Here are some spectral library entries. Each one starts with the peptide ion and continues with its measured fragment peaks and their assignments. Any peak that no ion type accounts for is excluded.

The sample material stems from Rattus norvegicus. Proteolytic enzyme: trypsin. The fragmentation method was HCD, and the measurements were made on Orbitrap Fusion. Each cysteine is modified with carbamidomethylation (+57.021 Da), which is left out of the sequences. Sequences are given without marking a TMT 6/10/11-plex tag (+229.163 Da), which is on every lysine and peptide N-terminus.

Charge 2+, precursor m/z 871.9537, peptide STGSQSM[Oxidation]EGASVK
[230.170, 1.00] [cleaved tag] [289.207, 0.16] [a1] [317.202, 0.30] [b1] [376.276, 0.61] [y1]
[390.255, 0.14] [a2] [418.250, 0.20] [b2] [475.271, 0.19] [b3] [475.344, 0.26] [y2]
[534.308, 0.23] [a4] [544.292, 0.05] [b4-H2O] [562.303, 0.30] [b4] [562.376, 0.36] [y3]
[633.413, 0.10] [y4] [662.367, 0.18] [a5] [672.351, 0.05] [b5-H2O] [690.361, 0.28] [b5]
[690.434, 0.38] [y5] [749.398, 0.18] [a6] [759.382, 0.05] [b6-H2O] [777.393, 0.23] [b6]
[801.466, 0.04] [y6-H2O] [819.477, 0.15] [y6] [839.954, 0.98] [parent-CH4SO 2+] [860.431, 0.13] [b7-CH4SO]
[902.514, 0.11] [y7-CH4SO] [989.472, 0.16] [b8-CH4SO] [989.546, 0.14] [y8-CH4SO] [1046.493, 0.16] [b9-CH4SO]
[1117.530, 0.19] [b10-CH4SO] [1204.560, 0.11] [b11-CH4SO] [1261.655, 0.07] [y11-CH4SO] [1303.626, 0.04] [b12-CH4SO]
[1362.704, 0.05] [y12-CH4SO]
How sure: 99%

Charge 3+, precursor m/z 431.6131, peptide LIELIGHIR
[157.108, 0.01] [y1-H2O] [158.092, 0.03] [y1-NH3] [167.093, 0.07] [internal GH-CO] [175.119, 0.22] [y1]
[195.088, 0.33] [internal GH] [213.135, 0.10] [y3 2+] [223.155, 0.06] [internal HI-CO] [230.170, 0.25] [cleaved tag]
[241.645, 0.06] [y4 2+] [251.150, 0.04] [internal HI] [271.176, 0.07] [y2-NH3] [288.203, 0.14] [y2]
[298.187, 0.01] [y5 2+] [308.172, 0.20] [internal IGH] [315.260, 0.16] [a1] [343.255, 0.53] [b1]
[408.236, 0.05] [y3-NH3] [421.256, 0.03] [internal LIGH] [425.262, 0.08] [y3] [428.344, 0.08] [a2]
[456.339, 0.50] [b2] [465.257, 0.10] [y4-NH3] [482.283, 0.65] [y4] [557.386, 0.19] [a3]
[578.341, 0.03] [y5-NH3] [585.381, 1.00] [b3] [595.367, 0.23] [y5] [670.470, 0.06] [a4]
[698.465, 0.14] [b4] [708.451, 0.05] [y6] [837.493, 0.02] [y7]
How sure: 99%

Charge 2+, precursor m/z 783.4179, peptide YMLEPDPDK
[136.075, 0.02] [Y immonium] [185.092, 0.03] [internal PD-CO] [213.087, 0.03] [internal PD] [230.170, 1.00] [cleaved tag]
[328.114, 0.02] [internal DPD] [359.249, 0.03] [y1-NH3] [365.239, 0.21] [a1] [376.276, 0.66] [y1]
[393.234, 0.46] [b1] [425.166, 0.02] [internal PDPD] [474.277, 0.02] [y2-NH3] [491.302, 0.04] [y2]
[496.279, 0.13] [a2] [524.274, 0.56] [b2] [570.343, 0.03] [y3-H2O] [588.355, 0.95] [y3]
[609.363, 0.09] [a3] [637.358, 0.26] [b3] [703.381, 0.02] [y4] [738.405, 0.10] [a4]
[766.401, 0.32] [b4] [800.435, 0.17] [y5] [911.466, 0.03] [y6-H2O] [978.480, 0.22] [b6]
[1173.600, 0.02] [y8]
How sure: 99%

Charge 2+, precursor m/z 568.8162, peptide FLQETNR
[120.081, 0.11] [F immonium] [158.092, 0.13] [y1-NH3] [175.119, 0.48] [y1] [216.098, 0.05] [internal TN]
[230.170, 1.00] [cleaved tag] [240.098, 0.04] [internal QE-H2O] [242.150, 0.16] [internal LQ] [258.108, 0.07] [internal QE]
[272.135, 0.21] [y2-NH3] [289.162, 0.10] [y2] [349.244, 0.25] [a1] [371.193, 0.06] [internal LQE]
[373.183, 0.11] [y3-NH3] [377.239, 0.62] [b1] [390.210, 0.35] [y3] [462.328, 0.12] [a2]
[490.323, 0.62] [b2] [519.253, 0.09] [y4] [560.304, 0.11] [parent-NH3 2+] [590.387, 0.10] [a3]
[618.382, 0.57] [b3] [630.284, 0.06] [y5-NH3] [647.311, 0.14] [y5] [719.429, 0.17] [a4]
[743.369, 0.05] [y6-NH3] [747.424, 0.41] [b4] [760.394, 0.27] [y6] [820.477, 0.06] [a5]
[848.472, 0.09] [b5]
How sure: 99%

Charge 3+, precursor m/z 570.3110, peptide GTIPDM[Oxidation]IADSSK
[187.071, 0.03] [internal AD] [213.087, 0.18] [internal PD] [230.170, 0.50] [cleaved tag] [263.069, 0.05] [internal DM[Oxidation]]
[360.122, 0.43] [internal PDM[Oxidation]] [360.244, 0.06] [a2] [376.276, 0.75] [y1] [388.240, 0.33] [b2]
[463.308, 0.24] [y2] [473.329, 0.42] [a3] [483.313, 0.04] [b3-H2O] [501.324, 1.00] [b3]
[550.340, 0.44] [y3] [647.357, 0.06] [y4-H2O] [665.367, 0.51] [y4] [713.403, 0.93] [b5]
[718.394, 0.07] [y5-H2O] [736.404, 0.39] [y5] [796.440, 0.16] [b6-CH4SO] [849.487, 0.05] [y6]
[860.439, 0.33] [b6]
How sure: 99%